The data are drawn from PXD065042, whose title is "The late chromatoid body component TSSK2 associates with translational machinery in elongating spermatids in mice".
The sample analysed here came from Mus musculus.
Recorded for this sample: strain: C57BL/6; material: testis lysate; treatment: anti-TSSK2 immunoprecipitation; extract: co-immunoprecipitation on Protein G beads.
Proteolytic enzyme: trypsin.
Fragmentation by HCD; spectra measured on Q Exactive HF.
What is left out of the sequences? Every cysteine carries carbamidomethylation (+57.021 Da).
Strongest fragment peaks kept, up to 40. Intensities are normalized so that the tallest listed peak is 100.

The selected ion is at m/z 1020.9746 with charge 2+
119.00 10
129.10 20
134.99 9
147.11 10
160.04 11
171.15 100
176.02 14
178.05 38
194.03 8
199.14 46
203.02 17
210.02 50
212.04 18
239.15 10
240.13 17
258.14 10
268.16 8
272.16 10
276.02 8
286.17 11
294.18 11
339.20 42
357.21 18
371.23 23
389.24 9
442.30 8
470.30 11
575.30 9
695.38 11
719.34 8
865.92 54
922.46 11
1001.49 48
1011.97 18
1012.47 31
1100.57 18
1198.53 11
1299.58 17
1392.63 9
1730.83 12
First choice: QKDEQLTSEMFEADLEK
Probability: 90%
Theoretical neutral mass: 2039.9358 Da
Error: -0.5 ppm
Intensity explained: 23%
Cleavages seen: 5 of 16
Protein: G kinase-anchoring protein 1 (Gkap1, Q9JMB0)
Protein positions: 116-132
Species: Mus musculus
Measured neutral mass: 2039.935 Da
Residues the ladder does not order: Q1-L6, S8-E12, A13-D14, L15-E16
Ions assigned:
y1-H2O 129.10
y1 147.11
b2-H2O 239.15
b2-NH3 240.13
y2-H2O 258.14
y3-H2O 371.23
y3 389.24
y5 575.30
prec-H2O++ 1011.97
prec-H2O++ isotope 1012.47
y10 1198.53
y11 1299.58